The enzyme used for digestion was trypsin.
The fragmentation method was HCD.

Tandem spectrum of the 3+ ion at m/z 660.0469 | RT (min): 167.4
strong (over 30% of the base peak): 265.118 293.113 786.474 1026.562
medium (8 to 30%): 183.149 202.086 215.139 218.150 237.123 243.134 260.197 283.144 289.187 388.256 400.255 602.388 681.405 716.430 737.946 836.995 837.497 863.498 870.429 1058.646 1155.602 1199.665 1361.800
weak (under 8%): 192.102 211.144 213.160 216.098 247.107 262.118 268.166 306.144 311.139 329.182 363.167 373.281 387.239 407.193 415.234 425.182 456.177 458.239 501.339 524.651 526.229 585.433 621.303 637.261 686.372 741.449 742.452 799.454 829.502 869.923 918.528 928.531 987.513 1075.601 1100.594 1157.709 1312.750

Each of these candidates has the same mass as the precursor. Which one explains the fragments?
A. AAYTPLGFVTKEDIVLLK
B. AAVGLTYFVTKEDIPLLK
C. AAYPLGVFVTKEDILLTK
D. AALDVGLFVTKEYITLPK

(A)
Per candidate, the matched b and y ions number 14 for A, 3 for B, 3 for C and 2 for D.

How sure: 0.99
Explained peaks:
260.20,y2
373.28,y3
585.43,y5
829.50,y7
1058.65,y9
1157.71,y10
1361.80,y12
681.41,y12^2+
737.95,y13^2+
786.47,y14^2+
837.00,y15^2+
918.53,y16^2+
306.14,b3
407.19,b4
837.50,y15^2+ iso1